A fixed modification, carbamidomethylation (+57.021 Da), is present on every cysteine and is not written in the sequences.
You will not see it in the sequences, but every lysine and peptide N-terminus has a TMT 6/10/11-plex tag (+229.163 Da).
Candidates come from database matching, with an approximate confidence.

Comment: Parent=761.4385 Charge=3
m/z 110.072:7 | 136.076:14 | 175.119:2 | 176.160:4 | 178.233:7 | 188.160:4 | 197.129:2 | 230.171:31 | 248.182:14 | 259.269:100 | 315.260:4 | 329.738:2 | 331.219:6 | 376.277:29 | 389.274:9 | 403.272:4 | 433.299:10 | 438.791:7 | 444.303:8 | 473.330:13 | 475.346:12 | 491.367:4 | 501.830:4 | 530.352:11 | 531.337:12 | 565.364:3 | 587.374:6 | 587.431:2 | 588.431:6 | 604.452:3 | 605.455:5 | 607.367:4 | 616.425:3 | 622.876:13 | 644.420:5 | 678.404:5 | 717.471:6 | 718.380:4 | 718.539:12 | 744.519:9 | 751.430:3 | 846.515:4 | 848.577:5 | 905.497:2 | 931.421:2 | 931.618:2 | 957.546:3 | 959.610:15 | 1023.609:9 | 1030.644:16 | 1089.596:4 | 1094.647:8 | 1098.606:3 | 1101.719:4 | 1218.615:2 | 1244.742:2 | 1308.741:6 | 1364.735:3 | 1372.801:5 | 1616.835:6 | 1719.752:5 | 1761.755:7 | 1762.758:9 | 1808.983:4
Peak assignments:
230.17 → whole tag
376.28 → y1
1030.64 → b6-64
959.61 → b5-64
475.35 → y2
1023.61 → b5
1094.65 → b6
438.79 → b4(2+)
1308.74 → b8
588.43 → y3
717.47 → y4
1372.80 → b9-64
403.27 → b3(2+)
1089.60 → y7
846.52 → y5
957.55 → y6-17
1244.74 → b8-64
587.43 → b1
329.74 → b2(2+)
Proposed peptide: KAFAM(ox)AVDQEEIVK - 0.99
Elemental formula: C94[13C]12H175N20[15N]3O29S; Calculated monoisotopic mass: 2281.2960 Da; Mass error: -1.0 ppm; Backbone bonds with an ion: 13 of 13; From protein: Dipeptide-binding protein DppE (dppE, P26906); Location: 317-330; Order not fixed by the main ion series: none

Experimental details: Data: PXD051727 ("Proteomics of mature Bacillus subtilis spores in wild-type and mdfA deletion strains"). Sample species: Bacillus subtilis PY79. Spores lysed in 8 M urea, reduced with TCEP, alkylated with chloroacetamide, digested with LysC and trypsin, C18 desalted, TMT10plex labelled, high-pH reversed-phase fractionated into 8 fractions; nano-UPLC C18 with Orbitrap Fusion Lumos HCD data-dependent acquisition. Sample conditions: strain: PY79; material: mature spores; extract: high pH reversed-phase peptide fraction; fraction: 4. Enzyme used for proteolysis: trypsin.